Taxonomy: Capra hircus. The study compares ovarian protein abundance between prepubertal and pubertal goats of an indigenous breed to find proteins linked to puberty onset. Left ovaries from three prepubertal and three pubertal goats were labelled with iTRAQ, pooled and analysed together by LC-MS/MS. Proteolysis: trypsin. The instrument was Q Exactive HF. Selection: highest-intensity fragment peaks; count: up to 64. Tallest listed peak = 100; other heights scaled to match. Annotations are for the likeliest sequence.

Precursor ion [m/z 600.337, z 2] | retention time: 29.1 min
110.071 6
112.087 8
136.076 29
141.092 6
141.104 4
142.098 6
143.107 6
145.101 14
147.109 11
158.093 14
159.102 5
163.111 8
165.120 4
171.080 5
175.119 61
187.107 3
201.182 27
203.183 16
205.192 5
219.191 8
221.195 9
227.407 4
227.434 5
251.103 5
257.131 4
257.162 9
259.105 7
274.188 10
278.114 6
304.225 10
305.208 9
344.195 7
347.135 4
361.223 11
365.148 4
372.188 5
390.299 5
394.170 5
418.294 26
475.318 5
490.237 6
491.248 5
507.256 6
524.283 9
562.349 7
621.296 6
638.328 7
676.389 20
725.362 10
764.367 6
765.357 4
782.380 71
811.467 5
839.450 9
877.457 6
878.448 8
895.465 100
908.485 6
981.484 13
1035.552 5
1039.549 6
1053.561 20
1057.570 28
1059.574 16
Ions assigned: y1 = 175.12, y2 = 274.19, y3 = 361.22, y4 = 524.28, y5 = 638.33, y6 = 725.36, y7 = 782.38, b1 = 418.29, b2 = 475.32, b3 = 562.35, b4 = 676.39, b5 = 839.45, y1-NH3 = 158.09, y2-NH3 = 257.16, y3-NH3 = 344.20, y4-NH3 = 507.26, y5-NH3 = 621.30, y7-H2O = 764.37, y7-NH3 = 765.36, b6-H2O = 908.49, a1 = 390.30, a5 = 811.47, SV internal = 187.11, YS internal = 251.10, GSN internal = 259.11, NY internal = 278.11, SNY-H2O internal = 347.14, SNY internal = 365.15, imm R-NH3 = 112.09, imm Y = 136.08
Proposed peptide: [+304.2054]-IGSNYSVR
Conf.: high, 99%
Competing matches: -
Mods: an iTRAQ 8-plex tag on the N-terminus | Backbone bonds with an ion: 7 of 7 | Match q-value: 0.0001 | Protein: Sulfide:quinone oxidoreductase, mitochondrial (SQOR, A0A452E9Y1) | Position in protein: 166-173 | Measured neutral mass: 1198.659 Da